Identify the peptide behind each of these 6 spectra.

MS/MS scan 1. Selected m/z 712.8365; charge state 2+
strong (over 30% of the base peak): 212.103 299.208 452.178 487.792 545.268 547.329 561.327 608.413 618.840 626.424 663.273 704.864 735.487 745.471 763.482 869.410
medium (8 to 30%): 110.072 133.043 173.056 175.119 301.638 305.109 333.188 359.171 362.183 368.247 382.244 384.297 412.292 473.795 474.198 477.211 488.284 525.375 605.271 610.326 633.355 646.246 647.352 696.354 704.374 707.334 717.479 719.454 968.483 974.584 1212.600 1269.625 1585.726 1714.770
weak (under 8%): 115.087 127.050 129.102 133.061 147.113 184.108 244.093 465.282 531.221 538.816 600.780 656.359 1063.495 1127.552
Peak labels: y1 +K 147.113 | y9 1063.495 | y10 2+ +H 600.780 | b3 +[Gln->pyro-Glu]-QIH 362.183 | b4 +D 477.211 | b5 +Q 605.271 | y1-H2O 129.102 | imm. H 110.072
Match: [Gln->pyro-Glu]-QIHDQLTQDSEK
Match confidence: 90%
Alternatives: nothing close
Precursor error: +0.4 ppm
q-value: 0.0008

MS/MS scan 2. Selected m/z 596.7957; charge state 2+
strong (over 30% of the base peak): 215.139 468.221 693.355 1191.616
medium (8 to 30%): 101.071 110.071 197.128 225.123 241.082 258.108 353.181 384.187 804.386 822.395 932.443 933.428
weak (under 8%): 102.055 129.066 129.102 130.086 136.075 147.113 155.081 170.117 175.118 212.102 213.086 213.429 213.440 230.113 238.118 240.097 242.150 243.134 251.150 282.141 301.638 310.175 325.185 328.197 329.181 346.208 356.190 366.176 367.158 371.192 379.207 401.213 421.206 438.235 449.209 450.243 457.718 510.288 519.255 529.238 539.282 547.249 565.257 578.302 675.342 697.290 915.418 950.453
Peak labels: y1 +K 147.113 | y2 +Y 310.175 | y3 +Q 438.235 | y4 +T 539.282 | y6 +PG 693.355 | y7 +E 822.395 | y8 +Q 950.453 | b2 +EI 243.134 | b3 +Q 371.192 | y1-H2O 129.102 | y1-NH3 130.086 | y3-NH3 421.206 | y6-H2O 675.342 | y7-H2O 804.386 | y8-H2O 932.443 | y8-NH3 933.428 | b2-H2O 225.123 | b3-H2O 353.181 | a1 102.055 | a2 215.139 | int(PG) 155.081 | int(TQ-H2O) 212.102 | int(TQ) 230.113 | int(QE-H2O) 240.097 | int(IQ) 242.150 | int(QE) 258.108 | int(PGTQ) 384.187 | int(PGTQY) 547.249 | imm. Q 101.071 | imm. Y 136.075
Match: EIQEPGTQYK
Match confidence: 99%
Alternatives: nothing close
Precursor error: -0.3 ppm
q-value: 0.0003

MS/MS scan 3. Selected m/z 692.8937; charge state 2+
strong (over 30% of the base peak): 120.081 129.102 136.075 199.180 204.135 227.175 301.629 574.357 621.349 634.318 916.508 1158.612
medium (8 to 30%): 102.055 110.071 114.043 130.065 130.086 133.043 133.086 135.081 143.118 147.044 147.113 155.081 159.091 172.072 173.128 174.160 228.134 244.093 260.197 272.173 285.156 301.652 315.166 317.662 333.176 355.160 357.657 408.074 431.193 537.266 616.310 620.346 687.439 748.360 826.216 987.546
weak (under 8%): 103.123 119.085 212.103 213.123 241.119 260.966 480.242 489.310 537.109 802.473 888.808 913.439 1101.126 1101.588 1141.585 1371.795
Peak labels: y1 +K 147.113 | y2 +L 260.197 | y5 +SNL 574.357 | y6 +L 687.439 | y7 +D 802.473 | y8 +N 916.508 | y9 +A 987.546 | y10 +N 1101.588 | y11 +G 1158.612 | b2 +LL 227.175 | y1-H2O 129.102 | y1-NH3 130.086 | y11-NH3 1141.585 | a2 199.180 | int(LGN) 285.156 | int(LSN) 315.166
Match: LLGNANDLSNLLK
Match confidence: 99%
Alternatives: nothing close
Precursor error: +0.5 ppm
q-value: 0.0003

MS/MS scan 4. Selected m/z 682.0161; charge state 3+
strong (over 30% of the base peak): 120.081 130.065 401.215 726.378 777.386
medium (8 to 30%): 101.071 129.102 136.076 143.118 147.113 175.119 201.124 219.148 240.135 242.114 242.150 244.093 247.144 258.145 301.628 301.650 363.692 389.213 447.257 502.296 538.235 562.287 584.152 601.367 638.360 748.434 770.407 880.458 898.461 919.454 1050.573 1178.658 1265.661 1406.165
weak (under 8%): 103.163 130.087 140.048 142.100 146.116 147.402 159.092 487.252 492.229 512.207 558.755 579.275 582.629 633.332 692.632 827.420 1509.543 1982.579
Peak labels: y1 +R 175.119 | y3 +PE 401.215 | y6 +PLD 726.378 | y6 2+ 363.692 | y7 +T 827.420 | y8 +A 898.461 | b3 +GAL 242.150 | b9 919.454 | y8-H2O 880.458 | y12-H2O 2+ 633.332 | a2 101.071 | int(ASV-H2O) 240.135 | int(ASV) 258.145 | imm. Y 136.076
Match: GALENYLASVQATPLDPER
Match confidence: 90%
Alternatives: nothing close
Precursor error: -0.4 ppm
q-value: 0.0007

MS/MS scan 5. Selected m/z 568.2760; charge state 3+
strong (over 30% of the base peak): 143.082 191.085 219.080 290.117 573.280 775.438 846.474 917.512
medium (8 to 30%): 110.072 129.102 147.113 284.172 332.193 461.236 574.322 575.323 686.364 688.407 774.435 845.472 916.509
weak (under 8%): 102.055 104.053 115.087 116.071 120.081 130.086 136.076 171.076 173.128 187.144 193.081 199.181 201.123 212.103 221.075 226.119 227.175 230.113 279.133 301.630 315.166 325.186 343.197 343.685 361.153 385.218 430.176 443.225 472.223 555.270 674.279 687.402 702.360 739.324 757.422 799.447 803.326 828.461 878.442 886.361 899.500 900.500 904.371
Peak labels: y1 +K 147.113 | y2 +H 284.172 | y3 +T 385.218 | y5 +GM 573.280 | y6 +I 686.364 | y6 2+ 343.685 | y7 +L 799.447 | y8 +T 900.500 | b4 472.223 | b6 +SD 674.279 | b7 +E 803.326 | b8 +T 904.371 | y1-H2O 129.102 | y1-NH3 130.086 | y5-H2O 555.270 | b7-CH4SO 739.324 | b8-H2O 886.361 | imm. E 102.055 | imm. M 104.053 | imm. H 110.072
Match: M[Oxidation]PQVSDETLIGMTHK
Match confidence: 90%
Alternatives: nothing close
Precursor error: -0.2 ppm
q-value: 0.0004

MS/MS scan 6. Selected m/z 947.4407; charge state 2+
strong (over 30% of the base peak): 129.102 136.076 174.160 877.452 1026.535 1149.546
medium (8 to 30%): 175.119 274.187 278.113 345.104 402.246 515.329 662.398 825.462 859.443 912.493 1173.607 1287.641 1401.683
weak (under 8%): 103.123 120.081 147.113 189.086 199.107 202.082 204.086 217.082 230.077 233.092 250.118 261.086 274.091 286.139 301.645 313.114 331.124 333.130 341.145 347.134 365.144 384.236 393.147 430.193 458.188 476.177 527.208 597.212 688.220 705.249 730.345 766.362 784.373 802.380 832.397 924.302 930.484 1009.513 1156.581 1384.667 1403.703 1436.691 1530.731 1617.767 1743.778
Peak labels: y1 +K 147.113 | y10 1149.546 | y13 +SSI 1436.691 | b2 +DN 230.077 | b3 +D 345.104 | b4 +I 458.188 | y1-H2O 129.102 | b5-H2O 527.208 | a2 202.082 | a4 430.193
Match: DNDISSIPQDSLTEMTK
Match confidence: 90%
Alternatives: nothing close
Precursor error: -0.3 ppm
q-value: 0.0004

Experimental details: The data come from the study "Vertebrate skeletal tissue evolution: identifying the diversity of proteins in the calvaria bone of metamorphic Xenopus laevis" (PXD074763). This sample is of Xenopus laevis origin. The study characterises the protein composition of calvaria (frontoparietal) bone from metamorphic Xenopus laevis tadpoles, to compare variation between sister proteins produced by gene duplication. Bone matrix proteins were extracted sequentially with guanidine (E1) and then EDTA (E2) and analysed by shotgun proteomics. Digested with trypsin. MS/MS acquired on Q Exactive HF-X. Fragments with a clear isotope pattern were recalculated as singly charged ions.